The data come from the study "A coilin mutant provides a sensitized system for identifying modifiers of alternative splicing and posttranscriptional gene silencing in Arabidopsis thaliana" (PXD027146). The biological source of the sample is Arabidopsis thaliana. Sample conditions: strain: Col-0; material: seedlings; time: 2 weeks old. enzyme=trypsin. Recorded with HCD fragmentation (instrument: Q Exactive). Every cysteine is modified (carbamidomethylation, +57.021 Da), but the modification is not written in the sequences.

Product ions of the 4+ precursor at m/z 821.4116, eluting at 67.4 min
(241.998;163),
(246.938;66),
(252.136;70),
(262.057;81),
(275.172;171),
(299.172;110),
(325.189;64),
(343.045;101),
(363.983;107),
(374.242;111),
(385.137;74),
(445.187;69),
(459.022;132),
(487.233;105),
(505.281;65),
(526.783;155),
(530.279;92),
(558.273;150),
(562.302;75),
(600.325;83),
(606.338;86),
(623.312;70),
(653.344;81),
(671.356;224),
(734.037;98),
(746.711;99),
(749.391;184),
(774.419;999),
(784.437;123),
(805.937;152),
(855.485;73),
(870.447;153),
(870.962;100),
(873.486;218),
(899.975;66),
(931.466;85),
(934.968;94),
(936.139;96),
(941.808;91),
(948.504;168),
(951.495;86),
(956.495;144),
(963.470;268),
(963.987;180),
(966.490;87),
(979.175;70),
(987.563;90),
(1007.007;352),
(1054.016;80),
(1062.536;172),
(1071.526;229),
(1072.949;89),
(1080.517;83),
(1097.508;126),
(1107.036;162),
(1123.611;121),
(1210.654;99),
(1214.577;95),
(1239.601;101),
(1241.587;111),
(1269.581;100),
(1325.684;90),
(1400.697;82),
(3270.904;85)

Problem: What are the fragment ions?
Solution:
mz,ion
275.172,y3+
374.242,y4+
505.281,y5+
606.338,y6+
774.419,y8+
873.486,y9+
1123.611,y11+
1210.654,y12+
1325.684,y13+
749.391,y15++
805.937,y16++
870.447,y17++
934.968,y18++
963.470,y19++
1007.007,y20++
1071.526,y21++
1107.036,y22++
1214.577,y24++
299.172,b4+
558.273,b7+
671.356,b8+
784.437,b9+
855.485,b10+
1062.536,y21-H2O++
1241.587,y25-NH3++
653.344,b8-H2O+
951.495,b11-H2O+
530.279,a7+

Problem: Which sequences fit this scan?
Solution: LAGGAGMILANTAESGEELTADSHLVPATMVGAK [confident]

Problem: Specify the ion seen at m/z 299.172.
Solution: m/z 299.172 = b4+; the first 4 residues (LAGG), charge 1+.

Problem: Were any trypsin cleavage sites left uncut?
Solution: Zero.

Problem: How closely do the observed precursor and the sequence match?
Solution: The m/z should be 821.4141 in theory, so the error is -3.0 ppm.